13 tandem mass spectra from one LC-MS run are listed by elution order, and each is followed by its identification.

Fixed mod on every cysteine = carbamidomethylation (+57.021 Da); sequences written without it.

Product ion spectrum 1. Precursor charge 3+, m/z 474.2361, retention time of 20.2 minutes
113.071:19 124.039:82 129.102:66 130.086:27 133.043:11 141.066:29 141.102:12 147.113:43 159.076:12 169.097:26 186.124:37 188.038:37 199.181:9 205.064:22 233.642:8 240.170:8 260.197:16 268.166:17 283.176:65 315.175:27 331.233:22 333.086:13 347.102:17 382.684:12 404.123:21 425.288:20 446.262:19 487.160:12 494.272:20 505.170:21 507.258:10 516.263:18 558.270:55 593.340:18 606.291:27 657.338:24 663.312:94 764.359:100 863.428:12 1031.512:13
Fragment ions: 147.113 (y1 +K) | 260.197 (y2 +I) | 331.233 (y3 +A) | 446.262 (y4 +D) | 606.291 (y5 +C) | 663.312 (y6 +G) | 764.359 (y7 +T) | 382.684 (y7++) | 863.428 (y8 +V) | 1031.512 (y10 +PA) | 516.263 (y10++) | 205.064 (b2 +GM[Oxidation]) | 558.270 (b6) | 657.338 (b7 +V) | 129.102 (y1-H2O) | 130.086 (y1-NH3) | 507.258 (y10-H2O++) | 141.066 (b2-CH4SO) | 494.272 (b6-CH4SO) | 593.340 (b7-CH4SO) | 141.102 (int(PA-CO)) | 159.076 (int(TG)) | 169.097 (int(PA)) | 186.124 (int(GK)) | 268.166 (int(PAV)) | 283.176 (int(GKP)) | 333.086 (int(GCD)) | 347.102 (int(CDA)) | 404.123 (int(GCDA)) | 133.043 (C(cam) immonium)
Assignment: GM[Oxidation]GKPAVTGCDAIK [0.99]

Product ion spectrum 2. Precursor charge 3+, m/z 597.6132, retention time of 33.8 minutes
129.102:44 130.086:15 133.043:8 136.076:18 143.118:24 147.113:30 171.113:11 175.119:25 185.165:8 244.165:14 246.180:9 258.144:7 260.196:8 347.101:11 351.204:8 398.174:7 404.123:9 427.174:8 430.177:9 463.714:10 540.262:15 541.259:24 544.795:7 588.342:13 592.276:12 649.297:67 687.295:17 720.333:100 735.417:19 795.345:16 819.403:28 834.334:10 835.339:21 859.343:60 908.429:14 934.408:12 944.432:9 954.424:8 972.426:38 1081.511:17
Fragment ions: 147.113 (y1 +K) | 246.180 (y2 +V) | 592.276 (y5 +GCE) | 649.297 (y6 +G) | 720.333 (y7 +A) | 819.403 (y8 +V) | 427.174 (b4) | 540.262 (b5 +L) | 687.295 (b6 +M[Oxidation]) | 859.343 (b8 +DG) | 430.177 (b8++) | 972.426 (b9 +L) | 129.102 (y1-H2O) | 130.086 (y1-NH3) | 795.345 (b8-CH4SO) | 908.429 (b9-CH4SO) | 954.424 (b9-H2O) | 944.432 (a9) | 143.118 (int(GL-CO)) | 171.113 (int(GL)) | 347.101 (int(GCE)) | 404.123 (int(GGCE)) | 133.043 (C(cam) immonium)
Assignment: M[Oxidation]AHALM[Oxidation]DGLVAGGCEVK [0.99]

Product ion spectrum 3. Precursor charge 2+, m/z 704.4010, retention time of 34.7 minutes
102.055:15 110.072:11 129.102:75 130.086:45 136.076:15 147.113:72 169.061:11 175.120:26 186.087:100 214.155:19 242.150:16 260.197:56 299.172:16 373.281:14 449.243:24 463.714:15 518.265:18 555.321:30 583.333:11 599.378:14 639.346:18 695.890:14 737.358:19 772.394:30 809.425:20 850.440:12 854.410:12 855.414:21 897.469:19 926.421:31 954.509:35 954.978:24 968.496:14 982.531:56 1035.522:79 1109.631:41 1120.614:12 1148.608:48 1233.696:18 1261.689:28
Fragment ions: 147.113 (y1 +K) | 260.197 (y2 +L) | 373.281 (y3 +I) | 599.378 (y5 +PE) | 1109.631 (y9) | 555.321 (y9++) | 186.087 (b2 +AN) | 299.172 (b3 +L) | 809.425 (b7) | 1035.522 (b9 +PE) | 518.265 (b9++) | 1148.608 (b10 +I) | 1261.689 (b11 +L) | 129.102 (y1-H2O) | 130.086 (y1-NH3) | 169.061 (b2-NH3) | 1120.614 (a10) | 1233.696 (a11) | 695.890 (precursor-NH3++) | 737.358 (int(PQREPE)) | 102.055 (E immonium)
Assignment: ANLPQREPEILK [0.99]

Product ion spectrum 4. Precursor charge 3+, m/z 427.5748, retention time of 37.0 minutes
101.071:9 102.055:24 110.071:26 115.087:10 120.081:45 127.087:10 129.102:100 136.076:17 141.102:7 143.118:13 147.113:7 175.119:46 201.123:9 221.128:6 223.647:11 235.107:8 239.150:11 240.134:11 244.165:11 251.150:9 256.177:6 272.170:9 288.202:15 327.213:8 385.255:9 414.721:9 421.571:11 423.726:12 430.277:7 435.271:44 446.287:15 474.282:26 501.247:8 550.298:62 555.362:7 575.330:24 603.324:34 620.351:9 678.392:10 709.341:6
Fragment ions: 175.119 (y1 +R) | 288.202 (y2 +L) | 435.271 (y3 +F) | 550.298 (y4 +D) | 678.392 (y5 +K) | 256.177 (b2 +VR) | 327.213 (b3 +A) | 474.282 (b4 +F) | 603.324 (b5 +E) | 423.726 (b7++ +KD) | 239.150 (b2-NH3) | 120.081 (b2-NH3++) | 414.721 (b7-H2O++) | 446.287 (a4) | 575.330 (a5) | 421.571 (precursor-H2O+++) | 102.055 (E immonium)
Assignment: VRAFEKDFLR [0.99]

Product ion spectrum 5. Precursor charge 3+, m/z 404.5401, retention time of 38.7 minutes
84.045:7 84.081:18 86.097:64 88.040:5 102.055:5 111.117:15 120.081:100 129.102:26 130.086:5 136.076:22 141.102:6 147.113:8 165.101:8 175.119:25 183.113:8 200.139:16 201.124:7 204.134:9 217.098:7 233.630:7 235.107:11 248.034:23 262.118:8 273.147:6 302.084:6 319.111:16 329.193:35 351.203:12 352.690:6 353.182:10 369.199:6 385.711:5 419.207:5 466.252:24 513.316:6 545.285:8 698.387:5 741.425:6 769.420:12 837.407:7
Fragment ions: 147.113 (y1 +K) | 204.134 (y2 +G) | 351.203 (y3 +F) | 837.407 (y7) | 419.207 (y7++) | 262.118 (b2 +FN) | 129.102 (y1-H2O) | 130.086 (y1-NH3) | 352.690 (y6-H2O++) | 353.182 (y6-NH3++) | 84.045 (Q-NH3 immonium) | 84.081 (K-NH3 immonium) | 86.097 (L/I immonium) | 88.040 (D immonium) | 120.081 (F immonium)
Assignment: FNLDQKDFGK [0.99]
Likely also present: ELRDIAAIPGR/3 at m/z 404.24, with 175.119 (y1) | 329.193 (y3) | 513.316 (y5) | 698.387 (b6) | 769.420 (b7)

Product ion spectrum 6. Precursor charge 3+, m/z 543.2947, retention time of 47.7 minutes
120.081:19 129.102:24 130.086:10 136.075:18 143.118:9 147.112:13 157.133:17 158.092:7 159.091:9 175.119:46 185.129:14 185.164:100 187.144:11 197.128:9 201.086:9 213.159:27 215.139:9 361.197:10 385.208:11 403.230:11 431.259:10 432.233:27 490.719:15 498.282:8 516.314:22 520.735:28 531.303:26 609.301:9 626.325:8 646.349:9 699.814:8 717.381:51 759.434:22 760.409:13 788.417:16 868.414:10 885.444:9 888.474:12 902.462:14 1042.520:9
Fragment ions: 147.112 (y1 +K) | 431.259 (y5) | 646.349 (y7 +NT) | 902.462 (y10 +AAN) | 185.129 (b2 +LA) | 385.208 (b4 +AE) | 129.102 (y1-H2O) | 130.086 (y1-NH3) | 885.444 (y10-NH3) | 157.133 (a2)
Assignment: LAAELIDAANNTGGAVK [0.90]

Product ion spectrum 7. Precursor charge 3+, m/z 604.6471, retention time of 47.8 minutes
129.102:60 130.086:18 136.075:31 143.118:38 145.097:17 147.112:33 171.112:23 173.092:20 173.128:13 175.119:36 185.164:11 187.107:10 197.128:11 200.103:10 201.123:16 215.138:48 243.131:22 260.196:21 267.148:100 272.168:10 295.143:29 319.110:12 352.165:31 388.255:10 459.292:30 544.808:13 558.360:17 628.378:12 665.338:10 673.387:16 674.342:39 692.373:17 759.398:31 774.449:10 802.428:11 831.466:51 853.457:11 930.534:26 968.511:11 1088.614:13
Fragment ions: 147.112 (y1 +K) | 260.196 (y2 +I) | 774.449 (y7) | 831.466 (y8 +G) | 930.534 (y9 +V) | 544.808 (y11++ +GT) | 674.342 (y14++ +GSD) | 759.398 (y16++ +GL) | 295.143 (b2 +FF) | 352.165 (b3 +G) | 129.102 (y1-H2O) | 130.086 (y1-NH3) | 665.338 (y14-H2O++) | 267.148 (a2) | 143.118 (int(GL-CO)) | 171.112 (int(GL)) | 173.128 (int(TV-CO)) | 201.123 (int(TV))
Assignment: FFGLGSDGTVGANKNSIK [0.99]

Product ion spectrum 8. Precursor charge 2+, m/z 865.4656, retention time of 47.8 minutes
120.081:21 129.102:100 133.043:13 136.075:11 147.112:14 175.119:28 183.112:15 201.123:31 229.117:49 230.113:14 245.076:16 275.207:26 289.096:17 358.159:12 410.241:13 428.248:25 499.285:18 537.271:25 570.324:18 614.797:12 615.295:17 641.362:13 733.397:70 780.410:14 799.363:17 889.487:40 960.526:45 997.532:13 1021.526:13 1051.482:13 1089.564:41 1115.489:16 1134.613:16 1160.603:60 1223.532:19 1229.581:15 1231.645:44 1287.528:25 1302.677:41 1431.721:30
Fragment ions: 175.119 (y1 +R) | 537.271 (y4 +TFN) | 733.397 (y6 +PV) | 889.487 (y8 +GV) | 960.526 (y9 +A) | 1089.564 (y10 +E) | 1160.603 (y11 +A) | 1231.645 (y12 +A) | 1302.677 (y13 +A) | 1431.721 (y14 +E) | 780.410 (y15++ +K) | 428.248 (b4) | 499.285 (b5 +A) | 570.324 (b6 +A) | 641.362 (b7 +A) | 997.532 (b11) | 410.241 (b4-H2O) | 183.112 (int(VT-H2O)) | 201.123 (int(VT)) | 120.081 (F immonium)
Assignment: GLKEAAAEAGVPVTFNR [0.99]

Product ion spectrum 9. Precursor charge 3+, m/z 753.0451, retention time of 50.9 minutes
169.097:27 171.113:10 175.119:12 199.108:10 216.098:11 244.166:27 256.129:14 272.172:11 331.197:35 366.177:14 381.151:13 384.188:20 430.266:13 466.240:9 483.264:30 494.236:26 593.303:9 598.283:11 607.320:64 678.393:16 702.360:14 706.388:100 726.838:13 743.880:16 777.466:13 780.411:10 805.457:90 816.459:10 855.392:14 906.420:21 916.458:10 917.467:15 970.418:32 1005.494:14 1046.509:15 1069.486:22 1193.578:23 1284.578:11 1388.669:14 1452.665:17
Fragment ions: 244.166 (y2 +PK) | 331.197 (y3 +S) | 430.266 (y4 +V) | 855.392 (y7 +YM[Oxidation]D) | 970.418 (y8 +D) | 1069.486 (y9 +V) | 1284.578 (y11 +SQ) | 1452.665 (y13 +PA) | 726.838 (y13++) | 381.151 (b4) | 494.236 (b5 +I) | 607.320 (b6 +L) | 706.388 (b7 +V) | 805.457 (b8 +V) | 906.420 (y8-CH4SO) | 1005.494 (y9-CH4SO) | 1388.669 (y13-CH4SO) | 466.240 (a5) | 678.393 (a7) | 777.466 (a8) | 169.097 (int(PA)) | 216.098 (int(SQ)) | 256.129 (int(PAS)) | 384.188 (int(PASQ)) | 598.283 (int(PASQVD))
Assignment: HGGEILVVPASQVDYM[Oxidation]DVSPK [0.99]

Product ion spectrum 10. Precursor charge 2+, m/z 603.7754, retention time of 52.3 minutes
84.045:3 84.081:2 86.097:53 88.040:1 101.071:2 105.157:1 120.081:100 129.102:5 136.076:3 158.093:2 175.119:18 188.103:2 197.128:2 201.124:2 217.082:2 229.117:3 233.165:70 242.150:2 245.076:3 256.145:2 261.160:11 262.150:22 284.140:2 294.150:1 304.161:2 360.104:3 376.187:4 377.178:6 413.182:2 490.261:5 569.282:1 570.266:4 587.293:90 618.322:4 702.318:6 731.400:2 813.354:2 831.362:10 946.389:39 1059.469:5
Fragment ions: 175.119 (y1 +R) | 304.161 (y2 +E) | 587.293 (y4 +PW) | 294.150 (y4++) | 702.318 (y5 +D) | 831.362 (y6 +E) | 946.389 (y7 +D) | 1059.469 (y8 +L) | 261.160 (b2 +FL) | 376.187 (b3 +D) | 158.093 (y1-NH3) | 569.282 (y4-H2O) | 570.266 (y4-NH3) | 813.354 (y6-H2O) | 233.165 (a2) | 201.124 (int(LD-CO)) | 217.082 (int(DE-CO)) | 229.117 (int(LD)) | 245.076 (int(DE)) | 256.145 (int(PW-CO)) | 284.140 (int(PW)) | 360.104 (int(DED)) | 413.182 (int(PWE)) | 84.045 (E-H2O immonium) | 86.097 (L/I immonium) | 88.040 (D immonium) | 120.081 (F immonium)
Assignment: FLDEDPWER [0.99]

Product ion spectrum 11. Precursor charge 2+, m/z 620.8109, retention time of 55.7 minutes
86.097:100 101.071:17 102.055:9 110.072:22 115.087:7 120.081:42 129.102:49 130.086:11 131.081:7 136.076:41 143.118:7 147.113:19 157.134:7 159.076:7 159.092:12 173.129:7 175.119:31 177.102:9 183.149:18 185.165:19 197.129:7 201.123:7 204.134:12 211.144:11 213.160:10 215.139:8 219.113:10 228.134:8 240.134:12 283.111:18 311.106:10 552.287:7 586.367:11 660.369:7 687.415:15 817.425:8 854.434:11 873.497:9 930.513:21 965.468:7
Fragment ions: 175.119 (y1 +R) | 586.367 (y5) | 687.415 (y6 +T) | 873.497 (y7 +W) | 930.513 (y8 +G) | 311.106 (b2 +M[Oxidation]Y) | 283.111 (a2) | 131.081 (int(TG-CO)) | 159.076 (int(TG)) | 86.097 (L/I immonium) | 101.071 (Q immonium) | 136.076 (Y immonium) | 159.092 (W immonium)
Assignment: M[Oxidation]YGWTGQLLR [0.99]

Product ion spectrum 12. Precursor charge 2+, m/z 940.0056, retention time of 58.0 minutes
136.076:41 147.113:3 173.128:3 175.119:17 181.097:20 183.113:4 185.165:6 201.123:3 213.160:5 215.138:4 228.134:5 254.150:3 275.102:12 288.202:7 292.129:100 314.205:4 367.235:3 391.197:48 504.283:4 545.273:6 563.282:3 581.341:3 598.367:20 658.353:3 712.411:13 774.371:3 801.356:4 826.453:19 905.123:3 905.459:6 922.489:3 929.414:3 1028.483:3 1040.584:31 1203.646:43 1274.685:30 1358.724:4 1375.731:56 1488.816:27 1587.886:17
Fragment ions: 175.119 (y1 +R) | 288.202 (y2 +I) | 598.367 (y5 +PNV) | 712.411 (y6 +N) | 826.453 (y7 +N) | 1040.584 (y9 +TL) | 1203.646 (y10 +Y) | 1274.685 (y11 +A) | 1375.731 (y12 +T) | 1488.816 (y13 +I) | 1587.886 (y14 +V) | 292.129 (b2 +YQ) | 391.197 (b3 +V) | 504.283 (b4 +I) | 581.341 (y5-NH3) | 275.102 (b2-NH3) | 658.353 (b6-H2O) | 185.165 (int(VI-CO)) | 213.160 (int(VI)) | 215.138 (int(IT)) | 228.134 (int(QV)) | 314.205 (int(VIT)) | 136.076 (Y immonium)
Assignment: YQVITAYTLNNPNVIR [0.99]

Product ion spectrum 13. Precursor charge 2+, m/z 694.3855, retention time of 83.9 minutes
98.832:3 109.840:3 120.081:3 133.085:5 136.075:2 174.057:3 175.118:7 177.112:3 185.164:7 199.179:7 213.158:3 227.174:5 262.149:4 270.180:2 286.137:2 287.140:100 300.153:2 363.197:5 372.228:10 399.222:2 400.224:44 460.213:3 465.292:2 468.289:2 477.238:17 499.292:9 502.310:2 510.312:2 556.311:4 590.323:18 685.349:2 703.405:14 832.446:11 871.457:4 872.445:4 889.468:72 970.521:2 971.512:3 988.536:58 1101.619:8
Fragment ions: 175.118 (y1 +R) | 262.149 (y2 +S) | 363.197 (y3 +T) | 477.238 (y4 +N) | 590.323 (y5 +I) | 703.405 (y6 +L) | 832.446 (y7 +E) | 889.468 (y8 +G) | 988.536 (y9 +V) | 1101.619 (y10 +I) | 174.057 (b1 +[Acetyl]-M) | 287.140 (b2 +L) | 400.224 (b3 +I) | 499.292 (b4 +V) | 556.311 (b5 +G) | 685.349 (b6 +E) | 460.213 (y4-NH3) | 871.457 (y8-H2O) | 872.445 (y8-NH3) | 970.521 (y9-H2O) | 971.512 (y9-NH3) | 372.228 (a3) | 185.164 (int(IV-CO)) | 199.179 (int(LI-CO)) | 213.158 (int(IV)) | 227.174 (int(LI)) | 270.180 (int(IVG)) | 286.137 (int(VGE)) | 300.153 (int(GEL)) | 399.222 (int(IVGE))
Assignment: [Acetyl]-MLIVGELINTSR [0.99]

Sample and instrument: Biological source: Moorella thermoacetica ATCC 39073. The study asks how sporulation temperature affects the structure and protein composition of Moorella thermoacetica spores. Spores were produced at the optimal (55 °C) or low-limit (45 °C) temperature, and total spore protein extracts were compared by label-free shotgun proteomics on three biological replicates per temperature. Recorded for this sample: strain: ATCC 39073; material: spores; treatment: sporulation at 55 °C; medium: meat liver agar; extract: total spore protein extract. Cleaved with trypsin. The mass spectrometer used was Exactive Plus, with HCD as the fragmentation method.